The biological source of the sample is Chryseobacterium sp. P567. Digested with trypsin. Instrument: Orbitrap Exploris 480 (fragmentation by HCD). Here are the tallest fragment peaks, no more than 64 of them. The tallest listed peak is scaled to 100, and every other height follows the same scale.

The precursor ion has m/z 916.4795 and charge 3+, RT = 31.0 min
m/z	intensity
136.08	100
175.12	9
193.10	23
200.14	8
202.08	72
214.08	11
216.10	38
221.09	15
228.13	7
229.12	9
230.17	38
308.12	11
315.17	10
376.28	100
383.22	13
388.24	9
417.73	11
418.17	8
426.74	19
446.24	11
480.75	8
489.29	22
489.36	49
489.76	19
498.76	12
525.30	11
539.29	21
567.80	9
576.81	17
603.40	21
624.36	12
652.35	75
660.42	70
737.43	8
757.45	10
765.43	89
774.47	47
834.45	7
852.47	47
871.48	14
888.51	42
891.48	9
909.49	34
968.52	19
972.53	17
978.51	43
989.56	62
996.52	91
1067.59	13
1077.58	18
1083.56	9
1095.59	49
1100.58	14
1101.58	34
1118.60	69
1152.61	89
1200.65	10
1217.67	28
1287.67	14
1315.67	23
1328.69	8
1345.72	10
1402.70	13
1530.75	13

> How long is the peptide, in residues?
The peptide has 22 residues.

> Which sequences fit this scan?
  (tmt)-GTTYLSGSVGYSQVETNNGNLK(tmt) [99%]

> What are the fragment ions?
136.08: imm Y
193.10: internal GY-CO
200.14: internal QV-CO
216.10: internal SQ
221.09: internal GY
228.13: internal QV
229.12: internal VE
230.17: whole tag
308.12: internal GYS
315.17: internal SQV
376.28: y1
388.24: b2
489.29: b3
489.36: y2
603.40: y3
624.36: a4
652.35: b4
660.42: y4
757.45: y5-NH3
765.43: b5
774.47: y5
834.45: b6-H2O
852.47: b6
871.48: y6-NH3
888.51: y6
891.48: b7-H2O
909.49: b7
968.52: a8
972.53: y7-NH3
978.51: b8-H2O
989.56: y7
996.52: b8
1067.59: a9
1077.58: b9-H2O
1095.59: b9
1100.58: y8-H2O
1101.58: y8-NH3
1118.60: y8
1152.61: b10
1200.65: y9-NH3
1217.67: y9
1287.67: a11
1315.67: b11
1328.69: y10-NH3
1345.72: y10
1402.70: b12
1530.75: b13

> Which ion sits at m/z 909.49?
Peak m/z 909.49 -> b7: the first 7 residues (GTTYLSG), charge 1+.

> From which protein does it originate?
Porin family protein (EU348_02495, A0A411DI92, Chryseobacterium indologenes), residues 23 to 44.

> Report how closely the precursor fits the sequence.
Calculated m/z 916.4799 implies an error of -0.5 ppm.

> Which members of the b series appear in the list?
b2, b3, b4, b5, b6, b7, b8, b9, b10, b11, b12 and b13.